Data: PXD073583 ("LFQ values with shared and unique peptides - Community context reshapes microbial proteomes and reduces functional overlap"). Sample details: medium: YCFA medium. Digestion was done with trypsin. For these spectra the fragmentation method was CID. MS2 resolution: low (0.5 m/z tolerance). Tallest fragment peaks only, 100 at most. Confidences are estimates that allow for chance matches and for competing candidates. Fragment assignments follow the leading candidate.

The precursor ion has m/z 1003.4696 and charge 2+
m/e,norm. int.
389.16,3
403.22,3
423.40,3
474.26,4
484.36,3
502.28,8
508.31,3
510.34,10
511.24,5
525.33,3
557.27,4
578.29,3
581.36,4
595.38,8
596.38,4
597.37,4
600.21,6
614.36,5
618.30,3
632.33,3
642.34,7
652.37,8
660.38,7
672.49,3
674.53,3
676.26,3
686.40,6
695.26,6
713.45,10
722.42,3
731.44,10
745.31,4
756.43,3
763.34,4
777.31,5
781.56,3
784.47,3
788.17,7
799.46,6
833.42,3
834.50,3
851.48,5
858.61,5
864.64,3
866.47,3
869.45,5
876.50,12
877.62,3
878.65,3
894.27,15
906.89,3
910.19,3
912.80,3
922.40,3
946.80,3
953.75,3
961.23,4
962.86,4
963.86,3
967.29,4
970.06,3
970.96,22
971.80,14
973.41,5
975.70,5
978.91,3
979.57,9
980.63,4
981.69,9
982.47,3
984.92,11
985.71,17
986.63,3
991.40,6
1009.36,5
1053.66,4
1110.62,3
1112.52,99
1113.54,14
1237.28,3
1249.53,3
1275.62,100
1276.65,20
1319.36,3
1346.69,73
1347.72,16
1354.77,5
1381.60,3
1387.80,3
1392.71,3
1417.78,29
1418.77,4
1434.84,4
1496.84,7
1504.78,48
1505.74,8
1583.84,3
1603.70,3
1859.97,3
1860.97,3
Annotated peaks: [(423.40, "y3 +FEK"), (510.34, "y4 +S"), (581.36, "y5 +A"), (652.37, "y6 +A"), (799.46, "y7 +F"), (1112.52, "y10 +DPT"), (1275.62, "y11 +Y"), (1346.69, "y12 +A"), (1417.78, "y13 +A"), (1504.78, "y14 +S"), (403.22, "b4"), (502.28, "b5 +V"), (660.38, "b7 +SA"), (731.44, "b8 +A"), (1354.77, "b13"), (1496.84, "b15 +AA"), (1583.84, "b16 +S"), (1859.97, "b18 +FE"), (979.57, "y9-H2O"), (484.36, "b5-H2O"), (642.34, "b7-H2O"), (713.45, "b8-H2O"), (876.50, "b9-H2O"), (991.40, "b10-H2O"), (474.26, "a5"), (632.33, "a7"), (866.47, "a9"), (877.62, "b9-H2O M+1"), (1113.54, "y10 M+1"), (1276.65, "y11 M+1"), (1347.72, "y12 M+1"), (1418.77, "y13 M+1"), (1505.74, "y14 M+1"), (1860.97, "b18 M+1")]
Call: LSSDVSAAYDPTFAASFEK
Chance of being right: 99%
Also possible: none
Modifications: none
Elemental formula: C90H132N20O32
Calculated mass: 2004.9317 Da
Precursor error: -3.5 ppm
Share of listed intensity explained: 64%
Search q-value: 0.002
Species: Butyrivibrio fibrisolvens
Observed mass: 2004.925 Da
Termini: one end was not made by the enzyme